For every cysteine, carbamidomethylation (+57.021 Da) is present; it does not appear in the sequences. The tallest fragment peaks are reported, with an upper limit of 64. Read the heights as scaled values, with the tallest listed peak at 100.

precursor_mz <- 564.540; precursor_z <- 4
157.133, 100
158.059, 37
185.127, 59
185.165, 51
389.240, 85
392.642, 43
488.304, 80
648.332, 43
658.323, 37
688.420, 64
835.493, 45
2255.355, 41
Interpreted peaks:
* 157.13 = a2
* 185.13 = b2
* 389.24 = y3
* 488.30 = y4
* 688.42 = y6
* 835.49 = y7
Possible sequences:
* LASVCHPKPGDEEFSIVLEK - strong, 90%
PTMs: only the fixed ones
Chemical formula: C100H159N25O32S
Theoretical neutral mass: 2254.1304 Da
Matched intensity: 63%
Backbone bonds with an ion: 5 of 19
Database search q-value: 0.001
Cleavage: one end was not made by the enzyme

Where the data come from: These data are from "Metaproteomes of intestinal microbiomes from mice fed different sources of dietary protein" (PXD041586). Sample details: strain: C57BL/6J; material: feces; treatment: 20% casein protein diet. Protease: trypsin. Acquired on Q Exactive HF with HCD.